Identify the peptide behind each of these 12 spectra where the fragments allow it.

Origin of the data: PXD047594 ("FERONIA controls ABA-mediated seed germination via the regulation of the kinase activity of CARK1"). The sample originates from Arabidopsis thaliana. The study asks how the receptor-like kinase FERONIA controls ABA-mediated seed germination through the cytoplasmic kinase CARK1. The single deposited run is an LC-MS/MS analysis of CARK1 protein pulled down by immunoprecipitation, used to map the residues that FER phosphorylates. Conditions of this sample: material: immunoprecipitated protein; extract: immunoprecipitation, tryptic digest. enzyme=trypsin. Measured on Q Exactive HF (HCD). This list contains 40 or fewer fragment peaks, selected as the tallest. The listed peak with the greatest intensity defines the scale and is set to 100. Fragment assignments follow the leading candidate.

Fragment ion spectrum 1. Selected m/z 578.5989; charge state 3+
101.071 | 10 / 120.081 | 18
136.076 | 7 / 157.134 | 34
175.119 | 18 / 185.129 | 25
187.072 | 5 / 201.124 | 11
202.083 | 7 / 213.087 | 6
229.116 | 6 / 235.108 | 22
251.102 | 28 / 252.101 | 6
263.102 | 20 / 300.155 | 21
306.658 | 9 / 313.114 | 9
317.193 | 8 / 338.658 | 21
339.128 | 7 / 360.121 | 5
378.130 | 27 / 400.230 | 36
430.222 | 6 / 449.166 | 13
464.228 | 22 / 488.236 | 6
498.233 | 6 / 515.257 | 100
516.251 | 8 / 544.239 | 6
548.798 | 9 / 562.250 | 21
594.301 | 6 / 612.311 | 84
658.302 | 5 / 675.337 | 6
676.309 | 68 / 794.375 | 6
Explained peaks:
175.119	y1
317.193	y3
464.228	y4
676.309	y6
338.658	y6 2+
185.129	b2
300.155	b3
562.250	b5
675.337	b6
400.230	y4-CH4SO
515.257	y5-CH4SO
612.311	y6-CH4SO
658.302	y6-H2O
306.658	y6-CH4SO 2+
544.239	b5-H2O
157.134	a2
313.114	int. SN(-nh3)Q
360.121	int. PDM(ox)
378.130	int. DFD
449.166	int. ADFD
101.071	Imm-Q
120.081	Imm-F
Suggested sequence: IADFDLSN(-nh3)QAPDM(ox)AAR
Chance of being right: 45%
Could also be: IADFDLSNQ(-nh3)APDM(ox)AAR 30%
The doubt is over which residue is modified.

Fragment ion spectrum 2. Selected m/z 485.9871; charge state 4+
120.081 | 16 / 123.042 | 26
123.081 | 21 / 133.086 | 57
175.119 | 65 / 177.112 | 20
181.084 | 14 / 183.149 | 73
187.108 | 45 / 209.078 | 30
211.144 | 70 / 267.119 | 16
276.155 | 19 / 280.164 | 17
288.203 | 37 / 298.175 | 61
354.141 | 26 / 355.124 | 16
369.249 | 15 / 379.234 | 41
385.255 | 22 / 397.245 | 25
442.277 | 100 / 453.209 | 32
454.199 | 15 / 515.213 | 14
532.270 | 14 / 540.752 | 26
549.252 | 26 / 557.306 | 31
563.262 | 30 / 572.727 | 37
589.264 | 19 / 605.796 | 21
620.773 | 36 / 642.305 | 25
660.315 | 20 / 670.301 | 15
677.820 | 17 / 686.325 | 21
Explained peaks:
175.119	y1
288.203	y2
385.255	y3
442.277	y4
686.325	y12 2+
677.820	y12-NH3 2+
354.141	b3-H2O
355.124	b3-NH3
453.209	b4-H2O
Suggested sequence: QENVVALLGYC(cam)VDGPLR plus a potassium ion in place of a proton (+37.956 Da), site not determined
Chance of being right: 40%
Could also be: none in contention

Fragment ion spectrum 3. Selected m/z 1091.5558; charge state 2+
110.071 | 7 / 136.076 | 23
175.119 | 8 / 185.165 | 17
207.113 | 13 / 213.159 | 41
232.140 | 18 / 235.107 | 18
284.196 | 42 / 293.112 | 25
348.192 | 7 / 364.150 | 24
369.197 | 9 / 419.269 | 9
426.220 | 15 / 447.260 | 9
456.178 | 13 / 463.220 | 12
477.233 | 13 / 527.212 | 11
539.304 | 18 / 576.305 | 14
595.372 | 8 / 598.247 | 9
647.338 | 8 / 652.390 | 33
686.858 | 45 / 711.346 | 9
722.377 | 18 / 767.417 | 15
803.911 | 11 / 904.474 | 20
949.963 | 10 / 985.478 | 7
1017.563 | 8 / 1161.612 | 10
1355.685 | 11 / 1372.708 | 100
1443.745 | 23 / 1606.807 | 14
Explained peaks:
175.119	y1
232.140	y2
426.220	y3
539.304	y4
652.390	y5
767.417	y6
904.474	y7
1017.563	y8
1161.612	y10
1372.708	y12
686.858	y12 2+
1443.745	y13
722.377	y13 2+
1606.807	y14
803.911	y14 2+
949.963	y16 2+
985.478	y17 2+
213.159	b2
284.196	b3
447.260	b4
576.305	b5
1355.685	y12-NH3
185.165	a2
207.113	int. AY-CO
235.107	int. AY
293.112	int. YE
348.192	int. LAY
364.150	int. AYE
456.178	int. YEY
477.233	int. LAYE
527.212	int. AYEY
110.071	Imm-H
136.076	Imm-Y
Suggested sequence: VLAYEYAPNGSLHDILH(cam)GR
Chance of being right: 75%
Could also be: none in contention

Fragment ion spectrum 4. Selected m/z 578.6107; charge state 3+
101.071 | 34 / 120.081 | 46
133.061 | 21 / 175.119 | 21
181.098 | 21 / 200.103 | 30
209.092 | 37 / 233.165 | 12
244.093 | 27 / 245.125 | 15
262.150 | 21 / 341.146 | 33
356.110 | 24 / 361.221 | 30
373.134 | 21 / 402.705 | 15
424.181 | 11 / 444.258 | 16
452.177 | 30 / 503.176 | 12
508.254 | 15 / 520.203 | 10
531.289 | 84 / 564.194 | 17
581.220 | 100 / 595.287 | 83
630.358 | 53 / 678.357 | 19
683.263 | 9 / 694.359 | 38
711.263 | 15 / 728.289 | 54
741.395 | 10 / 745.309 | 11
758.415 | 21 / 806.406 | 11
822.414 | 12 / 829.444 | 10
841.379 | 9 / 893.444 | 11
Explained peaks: none
Suggested sequence: no reliable match

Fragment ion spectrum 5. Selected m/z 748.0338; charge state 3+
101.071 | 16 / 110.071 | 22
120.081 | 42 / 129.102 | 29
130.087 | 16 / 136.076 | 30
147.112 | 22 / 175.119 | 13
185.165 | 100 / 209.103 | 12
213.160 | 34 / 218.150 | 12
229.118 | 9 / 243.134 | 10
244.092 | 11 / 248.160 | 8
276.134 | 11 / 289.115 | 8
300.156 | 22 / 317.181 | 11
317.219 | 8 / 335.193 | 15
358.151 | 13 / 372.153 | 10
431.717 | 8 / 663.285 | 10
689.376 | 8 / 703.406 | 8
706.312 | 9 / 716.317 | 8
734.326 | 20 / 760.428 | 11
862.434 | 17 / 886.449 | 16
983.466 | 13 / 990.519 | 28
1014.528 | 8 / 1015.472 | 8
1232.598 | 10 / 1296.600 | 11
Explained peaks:
147.112	y1
248.160	y2
335.193	y3
689.376	y7
1296.600	y12
1015.472	y19 2+
213.160	b2
129.102	y1-H2O
130.087	y1-NH3
317.181	y3-H2O
983.466	y19-CH4SO 2+
185.165	a2
209.103	int. HA
358.151	int. GYH
110.071	Imm-H
120.081	Imm-F
136.076	Imm-Y
Suggested sequence: VLGTFGYHAPEYAM(ox)T(-h2o)GTLSTK
Chance of being right: 15%
Could also be: VLGTFGYHAPEYAM(ox)TGT(-h2o)LSTK 15%
The doubt is over which residue is modified.

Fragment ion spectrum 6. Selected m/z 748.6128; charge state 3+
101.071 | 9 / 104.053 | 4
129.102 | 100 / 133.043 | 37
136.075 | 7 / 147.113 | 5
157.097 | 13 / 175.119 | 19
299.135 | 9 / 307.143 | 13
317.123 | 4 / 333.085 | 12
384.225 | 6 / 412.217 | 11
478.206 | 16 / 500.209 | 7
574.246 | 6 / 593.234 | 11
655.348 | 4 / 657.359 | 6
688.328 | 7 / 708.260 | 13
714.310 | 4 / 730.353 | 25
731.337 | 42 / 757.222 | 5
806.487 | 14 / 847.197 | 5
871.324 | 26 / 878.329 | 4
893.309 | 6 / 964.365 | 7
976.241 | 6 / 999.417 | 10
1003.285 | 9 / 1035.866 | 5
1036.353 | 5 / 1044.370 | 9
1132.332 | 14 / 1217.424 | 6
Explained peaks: none
Suggested sequence: no peptide assigned

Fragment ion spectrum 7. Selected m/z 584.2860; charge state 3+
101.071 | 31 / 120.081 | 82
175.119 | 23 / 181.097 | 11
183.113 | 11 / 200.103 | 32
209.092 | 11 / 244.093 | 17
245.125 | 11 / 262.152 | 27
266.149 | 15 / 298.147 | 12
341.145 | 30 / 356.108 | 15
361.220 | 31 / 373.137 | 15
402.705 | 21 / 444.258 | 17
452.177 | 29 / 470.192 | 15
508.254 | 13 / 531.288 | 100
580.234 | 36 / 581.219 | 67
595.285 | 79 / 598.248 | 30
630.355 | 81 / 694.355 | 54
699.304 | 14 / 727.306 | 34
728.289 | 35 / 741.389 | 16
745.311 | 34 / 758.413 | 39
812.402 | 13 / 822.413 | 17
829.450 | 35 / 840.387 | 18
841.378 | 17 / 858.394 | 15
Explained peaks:
175.119	y1
262.152	y2
361.220	y3
508.254	y4
595.285	y5
298.147	y5 2+
694.355	y6
822.413	y7
341.145	b3
598.248	b5
745.311	b6
858.394	b7
245.125	y2-NH3
444.258	y4-CH4SO
531.288	y5-CH4SO
266.149	y5-CH4SO 2+
630.355	y6-CH4SO
758.413	y7-CH4SO
402.705	y7-H2O 2+
829.450	y8-CH4SO
209.092	b2-NH3
452.177	b4-NH3
580.234	b5-H2O
581.219	b5-NH3
727.306	b6-H2O
728.289	b6-NH3
840.387	b7-H2O
841.378	b7-NH3
101.071	a1
200.103	int. AQ
244.093	int. DQ
373.137	int. DQE
120.081	Imm-F
Suggested sequence: QPDQEFLAQVSM(ox)VSR
Chance of being right: 75%
Could also be: QPNEEFLAQVSM(ox)VSR 10%
More than one sequence is compatible with the scan.

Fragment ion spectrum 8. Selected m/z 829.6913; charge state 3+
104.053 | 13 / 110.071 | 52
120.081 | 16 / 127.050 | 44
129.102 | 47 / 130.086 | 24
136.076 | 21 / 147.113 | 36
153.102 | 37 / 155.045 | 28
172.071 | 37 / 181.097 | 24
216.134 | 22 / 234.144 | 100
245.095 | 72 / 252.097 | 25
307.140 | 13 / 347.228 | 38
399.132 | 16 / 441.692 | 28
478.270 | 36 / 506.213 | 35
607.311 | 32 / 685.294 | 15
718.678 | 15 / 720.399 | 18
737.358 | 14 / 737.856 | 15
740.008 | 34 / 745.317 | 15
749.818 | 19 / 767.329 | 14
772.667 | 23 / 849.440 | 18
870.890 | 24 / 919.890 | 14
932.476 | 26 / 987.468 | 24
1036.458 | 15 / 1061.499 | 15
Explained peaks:
147.113	y1
234.144	y2
347.228	y3
478.270	y4
607.311	y5
720.399	y6
849.440	y7
1036.458	y17 2+
772.667	y19 3+
172.071	b2
129.102	y1-H2O
130.086	y1-NH3
216.134	y2-H2O
932.476	y8-H3PO4
737.358	y12-H3PO4 2+
987.468	y17-H3PO4 2+
155.045	b2-NH3
252.097	b3-NH3
399.132	b4-NH3
245.095	int. PM(ox)
104.053	Imm-M
110.071	Imm-H
120.081	Imm-F
737.856	y12-H3PO4 2+ iso1
Suggested sequence: GNPM(ox)SEQGVHEFQT(ph)EIEMLSK
Chance of being right: 90%
Could also be: none in contention

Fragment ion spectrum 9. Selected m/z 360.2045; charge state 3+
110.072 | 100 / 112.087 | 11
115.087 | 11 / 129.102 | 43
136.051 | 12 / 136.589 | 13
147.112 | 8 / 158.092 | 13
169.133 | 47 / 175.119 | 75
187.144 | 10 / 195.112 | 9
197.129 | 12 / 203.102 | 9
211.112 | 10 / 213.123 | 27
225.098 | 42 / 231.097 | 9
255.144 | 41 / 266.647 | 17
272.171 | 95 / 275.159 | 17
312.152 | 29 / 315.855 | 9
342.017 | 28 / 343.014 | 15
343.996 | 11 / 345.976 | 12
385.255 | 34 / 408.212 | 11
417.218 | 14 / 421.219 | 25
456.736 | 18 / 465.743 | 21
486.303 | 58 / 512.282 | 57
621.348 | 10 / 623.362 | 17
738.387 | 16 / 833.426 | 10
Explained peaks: none
Suggested sequence: unassigned

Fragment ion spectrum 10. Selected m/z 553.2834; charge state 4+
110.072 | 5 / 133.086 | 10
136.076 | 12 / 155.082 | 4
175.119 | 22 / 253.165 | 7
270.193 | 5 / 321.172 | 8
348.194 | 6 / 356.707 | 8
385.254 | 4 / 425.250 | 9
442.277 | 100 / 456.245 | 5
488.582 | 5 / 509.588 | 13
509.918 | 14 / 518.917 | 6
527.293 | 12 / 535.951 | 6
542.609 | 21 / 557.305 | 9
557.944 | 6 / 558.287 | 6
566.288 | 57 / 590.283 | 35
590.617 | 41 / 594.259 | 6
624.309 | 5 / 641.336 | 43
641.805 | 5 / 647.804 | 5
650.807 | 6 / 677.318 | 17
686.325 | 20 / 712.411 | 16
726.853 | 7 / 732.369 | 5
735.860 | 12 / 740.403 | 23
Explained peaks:
175.119	y1
385.254	y3
442.277	y4
594.259	y10 2+
650.807	y11 2+
686.325	y12 2+
735.860	y13 2+
270.193	b2
527.293	b4
641.336	b5
321.172	b5 2+
740.403	b6
425.250	y4-NH3
641.805	y11-H2O 2+
677.318	y12-H2O 2+
726.853	y13-H2O 2+
253.165	b2-NH3
624.309	b5-NH3
712.411	a6
155.082	int. GP
136.076	Imm-Y
Suggested sequence: LRQENVVALLGYC(cam)VDGPLR plus a potassium ion in place of a proton (+37.956 Da), site not determined
Chance of being right: 90%
Could also be: none in contention

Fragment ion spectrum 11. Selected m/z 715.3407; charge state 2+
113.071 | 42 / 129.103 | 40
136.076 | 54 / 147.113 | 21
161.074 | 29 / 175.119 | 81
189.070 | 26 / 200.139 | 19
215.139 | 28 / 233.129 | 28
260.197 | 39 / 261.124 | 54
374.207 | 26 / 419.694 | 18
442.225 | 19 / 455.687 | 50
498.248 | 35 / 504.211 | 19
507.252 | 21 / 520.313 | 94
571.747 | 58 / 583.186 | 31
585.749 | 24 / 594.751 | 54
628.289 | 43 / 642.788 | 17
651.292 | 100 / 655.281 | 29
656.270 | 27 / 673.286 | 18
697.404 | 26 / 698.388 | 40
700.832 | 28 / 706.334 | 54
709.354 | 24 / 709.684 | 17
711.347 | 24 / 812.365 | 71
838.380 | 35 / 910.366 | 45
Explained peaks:
147.113	y1
260.197	y2
520.313	y4
673.286	y5
507.252	y8 2+
189.070	b2
910.366	b8
129.103	y1-H2O
655.281	y5-H2O
498.248	y8-H2O 2+
161.074	a2
706.334	precursor-H2O 2+
374.207	int. PYL
136.076	Imm-Y
Suggested sequence: GMLDQIVDPYLK + a calcium ion in place of two protons (+37.947 Da) (site open)
Chance of being right: 90%
Could also be: none in contention

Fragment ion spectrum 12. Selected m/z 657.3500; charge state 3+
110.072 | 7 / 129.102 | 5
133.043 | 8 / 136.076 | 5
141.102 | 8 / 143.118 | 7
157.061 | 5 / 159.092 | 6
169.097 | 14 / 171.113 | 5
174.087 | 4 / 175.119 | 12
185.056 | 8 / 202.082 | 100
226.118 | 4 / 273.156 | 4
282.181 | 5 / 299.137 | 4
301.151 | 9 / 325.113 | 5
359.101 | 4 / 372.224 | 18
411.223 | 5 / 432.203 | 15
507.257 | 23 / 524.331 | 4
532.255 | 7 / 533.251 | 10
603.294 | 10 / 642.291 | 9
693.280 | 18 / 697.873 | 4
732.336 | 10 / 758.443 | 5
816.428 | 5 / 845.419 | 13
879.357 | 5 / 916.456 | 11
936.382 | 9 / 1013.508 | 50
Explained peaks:
175.119	y1
524.331	y4
758.443	y6
697.873	y11 2+
171.113	b2
143.118	a2
110.072	Imm-H
136.076	Imm-Y
Suggested sequence: GLEYLH(cam)EKANPHVIHR
Chance of being right: 20%
Could also be: GLEYLHEK(cam)ANPHVIHR 15%
The doubt is over which residue is modified.